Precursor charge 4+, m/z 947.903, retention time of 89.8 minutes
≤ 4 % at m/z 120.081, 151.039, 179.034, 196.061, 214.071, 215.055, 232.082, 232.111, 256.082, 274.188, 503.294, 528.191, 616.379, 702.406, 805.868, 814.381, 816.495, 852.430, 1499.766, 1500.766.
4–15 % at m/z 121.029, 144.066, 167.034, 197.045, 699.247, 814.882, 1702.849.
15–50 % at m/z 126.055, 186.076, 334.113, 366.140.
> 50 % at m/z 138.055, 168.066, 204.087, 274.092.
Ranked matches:
1. C[Carbamidomethyl]VYNFSILTVQR with an N-glycan of about 2288 Da, composition not settled, taking the precursor as the M+1 isotope peak (good, 90%)
Neutral mass: 3787.583 Da
Fragment annotation: [(120.081, "Imm-F"), (138.055, "HexNAc fragment"), (144.066, "HexNAc fragment"), (168.066, "HexNAc-2H2O"), (186.076, "HexNAc-H2O"), (204.087, "HexNAc"), (232.111, "a2"), (274.092, "NeuAc-H2O"), (366.140, "HexHexNAc"), (503.294, "y4"), (528.191, "Hex2HexNAc"), (616.379, "y5"), (816.495, "y7"), (1499.766, "Y0"), (1500.766, "Y0 isotope"), (1702.849, "Y1")]

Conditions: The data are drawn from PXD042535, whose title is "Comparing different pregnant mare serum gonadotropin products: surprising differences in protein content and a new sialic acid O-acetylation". Species of origin: Equus caballus. Sample conditions: material: pregnant mare serum gonadotropin product; product: company A. Proteolysis: trypsin. Acquisition instrument: Q Exactive.